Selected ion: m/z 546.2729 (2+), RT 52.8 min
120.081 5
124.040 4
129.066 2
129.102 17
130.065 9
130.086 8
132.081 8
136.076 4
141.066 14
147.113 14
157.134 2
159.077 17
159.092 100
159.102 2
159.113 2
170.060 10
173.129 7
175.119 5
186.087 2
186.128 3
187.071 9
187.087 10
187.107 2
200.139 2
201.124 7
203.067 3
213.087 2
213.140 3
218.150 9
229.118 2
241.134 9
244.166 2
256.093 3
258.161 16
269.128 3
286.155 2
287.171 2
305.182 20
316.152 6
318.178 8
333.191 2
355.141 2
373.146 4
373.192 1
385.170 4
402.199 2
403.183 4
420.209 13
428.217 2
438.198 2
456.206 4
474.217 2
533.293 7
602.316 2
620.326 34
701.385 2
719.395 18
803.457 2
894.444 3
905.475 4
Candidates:
  GEWVSLDSAK, 0.99
Modified residues: none
Chemical formula: C48H74N12O17
Theoretical neutral mass: 1090.5295 Da
Mass error: +1.6 ppm
Intensity explained: 70%
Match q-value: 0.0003
Organism: Treponema denticola
Peak annotations:
120.081 5 ?
124.040 4 ?
129.066 2 ?
129.102 17 y1-H2O+
130.065 9 ?
130.086 8 y1-NH3+
132.081 8 ?
136.076 4 ?
141.066 14 ?
147.113 14 y1+
157.134 2 ?
159.077 17 a2+
159.092 100 imm(W)
159.102 2 ?
159.113 2 VS-CO internal
170.060 10 ?
173.129 7 ?
175.119 5 ?
186.087 2 ?
186.128 3 ?
187.071 9 b2+
187.087 10 ?
187.107 2 VS internal
200.139 2 y2-H2O+
201.124 7 y2-NH3+
203.067 3 DS internal
213.087 2 ?
213.140 3 ?
218.150 9 y2+
229.118 2 LD internal
241.134 9 ?
244.166 2 ?
256.093 3 ?
258.161 16 WV-CO internal
269.128 3 ?
286.155 2 WV internal
287.171 2 y3-H2O+
305.182 20 y3+
316.152 6 SLD internal
318.178 8 ?
333.191 2 ?
355.141 2 b3-H2O+
373.146 4 ?
373.192 1 ?
385.170 4 ?
402.199 2 y4-H2O+
403.183 4 y4-NH3+
420.209 13 y4+
428.217 2 ?
438.198 2 ?
456.206 4 ?
474.217 2 ?
533.293 7 y5+
602.316 2 y6-H2O+
620.326 34 y6+
701.385 2 y7-H2O+
719.395 18 y7+
803.457 2 ?
894.444 3 ?
905.475 4 y8+

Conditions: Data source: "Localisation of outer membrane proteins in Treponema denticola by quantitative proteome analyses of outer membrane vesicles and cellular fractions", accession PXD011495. This one is from Treponema denticola ATCC 35405. Recorded for this sample: strain: ATCC 35405. The enzyme used for digestion was trypsin. Fragmentation was carried out by HCD, with Q Exactive as the instrument.